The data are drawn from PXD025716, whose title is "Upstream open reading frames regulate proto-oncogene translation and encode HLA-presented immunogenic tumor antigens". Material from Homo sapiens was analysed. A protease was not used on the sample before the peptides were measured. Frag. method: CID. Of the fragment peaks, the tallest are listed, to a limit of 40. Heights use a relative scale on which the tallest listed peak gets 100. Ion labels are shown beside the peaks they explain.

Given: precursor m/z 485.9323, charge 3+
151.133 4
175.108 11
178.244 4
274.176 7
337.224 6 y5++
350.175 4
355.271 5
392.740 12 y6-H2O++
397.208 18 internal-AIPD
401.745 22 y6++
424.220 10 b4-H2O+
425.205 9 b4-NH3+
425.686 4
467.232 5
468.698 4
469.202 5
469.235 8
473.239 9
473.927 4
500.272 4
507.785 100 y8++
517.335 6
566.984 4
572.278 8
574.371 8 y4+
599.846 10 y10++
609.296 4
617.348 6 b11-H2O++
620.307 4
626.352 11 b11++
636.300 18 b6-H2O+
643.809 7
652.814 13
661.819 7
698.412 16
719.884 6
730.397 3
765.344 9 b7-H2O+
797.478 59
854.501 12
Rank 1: QEAIPDEVIKKW [very strong]
Formula: C67H106N16O20 | Theoretical neutral mass: 1454.7769 Da | Error: -1.3 ppm | Backbone bonds with an ion: 6 of 11 | Source protein: Insulin-degrading enzyme (IDE, P14735) | Location: 502-513
Probable co-eluting peptide: KILEDVVGV, charge 2, m/z 486.29; its peaks: y2+ 175.108, y3+ 274.176, b3+ 355.271, b6+ 698.412, y7+ 730.397, b7+ 797.478, b8+ 854.501